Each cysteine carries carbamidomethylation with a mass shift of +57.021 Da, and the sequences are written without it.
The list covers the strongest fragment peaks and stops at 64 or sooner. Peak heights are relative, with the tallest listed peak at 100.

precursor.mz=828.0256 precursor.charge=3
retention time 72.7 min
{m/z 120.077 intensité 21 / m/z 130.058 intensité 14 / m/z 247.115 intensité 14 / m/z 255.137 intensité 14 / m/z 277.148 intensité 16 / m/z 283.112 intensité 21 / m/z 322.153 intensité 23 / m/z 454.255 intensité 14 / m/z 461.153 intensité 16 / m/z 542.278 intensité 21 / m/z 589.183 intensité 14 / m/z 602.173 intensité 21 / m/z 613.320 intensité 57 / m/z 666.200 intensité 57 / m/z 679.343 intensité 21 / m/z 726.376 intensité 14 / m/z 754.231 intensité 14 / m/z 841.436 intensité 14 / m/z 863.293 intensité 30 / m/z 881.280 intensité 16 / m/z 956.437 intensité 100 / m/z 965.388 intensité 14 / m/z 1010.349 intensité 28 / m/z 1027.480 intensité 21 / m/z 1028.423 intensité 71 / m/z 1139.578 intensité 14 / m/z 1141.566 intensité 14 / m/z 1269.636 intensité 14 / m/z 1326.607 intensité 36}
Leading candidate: (-17.03)-QYEM(+15.99)DSQFQGELADDLAGFYR, good
Modified residues: cyclisation to pyroglutamate on the N-terminus and oxidation on M4 | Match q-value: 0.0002 | From protein: Aminopeptidase N (Anpep, P97449) | Residues: 175-195 | Precursor neutral mass: 2481.055 Da
Peak identities: y(4) (542.278), y(5) +A (613.320), y(7) +DL (841.436), y(8) +D (956.437), y(9) +A (1027.480), y(12) +GEL (1326.607), b(5) (666.200), b(7)-H2O (863.293), b(8)-H2O (1010.349)

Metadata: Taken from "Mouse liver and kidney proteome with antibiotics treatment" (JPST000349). Species: Mus musculus. Experimental condition: material: kidney. Proteins were cut into peptides with trypsin. Note that the instrument was TripleTOF 5600.